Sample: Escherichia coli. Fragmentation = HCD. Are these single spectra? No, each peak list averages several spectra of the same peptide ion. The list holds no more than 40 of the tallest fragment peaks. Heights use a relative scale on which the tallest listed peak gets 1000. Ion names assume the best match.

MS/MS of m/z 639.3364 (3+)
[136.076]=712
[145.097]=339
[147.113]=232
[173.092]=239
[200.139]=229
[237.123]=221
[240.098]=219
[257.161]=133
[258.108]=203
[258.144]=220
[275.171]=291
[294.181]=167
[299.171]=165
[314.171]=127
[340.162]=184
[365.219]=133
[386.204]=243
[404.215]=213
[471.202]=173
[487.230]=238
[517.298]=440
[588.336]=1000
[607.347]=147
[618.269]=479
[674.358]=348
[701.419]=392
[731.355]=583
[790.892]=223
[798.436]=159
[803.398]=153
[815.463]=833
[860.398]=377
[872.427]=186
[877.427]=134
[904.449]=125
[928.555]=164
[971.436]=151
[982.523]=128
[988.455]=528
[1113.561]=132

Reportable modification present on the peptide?
No, there is none to report.

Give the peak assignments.
y1+ +K = 147.113 | y2+ +Q = 275.171 | y3+ +E = 404.215 | y4+ +L = 517.298 | y5+ +A = 588.336 | y6+ +I = 701.419 | y7+ +N = 815.463 | y8+ +I = 928.555 | b4+ = 487.230 | b5+ +M = 618.269 | b6+ +I = 731.355 | b7+ +E = 860.398 | b8+ +Q = 988.455 | y2-H2O+ = 257.161 | y2-NH3+ = 258.144 | y3-H2O+ = 386.204 | y7-NH3+ = 798.436 | b8-NH3+ = 971.436 | int EQ-H2O = 240.098 | int EQ = 258.108 | int NIA = 299.171 | int ALE = 314.171 | int PNQ = 340.162 | int PNQM = 471.202

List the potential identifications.
1. FPNQMIEQINIALEQK: high, 98%